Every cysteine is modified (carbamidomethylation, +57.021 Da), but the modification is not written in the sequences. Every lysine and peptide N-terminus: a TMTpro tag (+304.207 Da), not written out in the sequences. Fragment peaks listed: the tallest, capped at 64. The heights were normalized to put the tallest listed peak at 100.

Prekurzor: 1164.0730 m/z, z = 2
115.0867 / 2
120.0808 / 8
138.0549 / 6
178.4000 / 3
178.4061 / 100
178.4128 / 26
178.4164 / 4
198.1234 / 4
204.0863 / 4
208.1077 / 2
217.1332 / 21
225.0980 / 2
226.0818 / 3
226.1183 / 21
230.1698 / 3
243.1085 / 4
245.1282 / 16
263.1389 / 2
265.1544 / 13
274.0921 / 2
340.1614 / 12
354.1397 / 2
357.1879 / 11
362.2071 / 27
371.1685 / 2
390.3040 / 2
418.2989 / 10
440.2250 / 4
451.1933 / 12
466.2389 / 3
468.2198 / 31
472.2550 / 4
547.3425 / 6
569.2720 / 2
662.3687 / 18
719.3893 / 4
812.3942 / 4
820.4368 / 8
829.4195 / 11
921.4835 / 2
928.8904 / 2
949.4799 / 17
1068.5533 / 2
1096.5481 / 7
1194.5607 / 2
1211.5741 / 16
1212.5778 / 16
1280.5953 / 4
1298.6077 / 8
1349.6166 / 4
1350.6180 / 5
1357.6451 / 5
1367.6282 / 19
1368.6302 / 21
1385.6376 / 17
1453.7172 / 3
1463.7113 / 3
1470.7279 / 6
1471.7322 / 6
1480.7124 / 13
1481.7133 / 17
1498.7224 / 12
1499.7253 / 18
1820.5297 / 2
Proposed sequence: LEDGTEFDSSLPQNQPFV
Match probability: 99%
Mods: only the fixed ones
Chemical formula: C97[13C]7H156N22[15N]2O36
Monoisotopic mass: 2326.1290 Da
Mass error: +1.1 ppm
Bonds covered: 13 of 17
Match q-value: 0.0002
Protein match: Peptidyl-prolyl cis-trans isomerase FKBP2 (FKBP2, P26885)
Residues: 60-77
Taxon: Homo sapiens
Cleavage: one end was not made by the enzyme
Interpreted peaks:
120.0808	imm. F
265.1544	y2+
340.1614	internal PQN
362.2071	y3+
371.1685	internal QNQ
390.3040	a1+
418.2989	b1+
468.2198	internal PQNQ
472.2550	y4-H2O+
547.3425	b2+
662.3687	b3+
719.3893	b4+
812.3942	y7-NH3+
820.4368	b5+
829.4195	y7+
921.4835	a6+
949.4799	b6+
1068.5533	a7+
1096.5481	b7+
1211.5741	b8+
1212.5778	b8+ isotope
1280.5953	b9-H2O+
1298.6077	b9+
1357.6451	a10+
1367.6282	b10-H2O+
1368.6302	b10-H2O+ isotope
1385.6376	b10+
1470.7279	a11+
1471.7322	a11+ isotope
1480.7124	b11-H2O+
1481.7133	b11-H2O+ isotope
1498.7224	b11+
1499.7253	b11+ isotope

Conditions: Source organism: Homo sapiens. The sample was digested using trypsin. MS instrument: Orbitrap Fusion Lumos | fragmentation: HCD.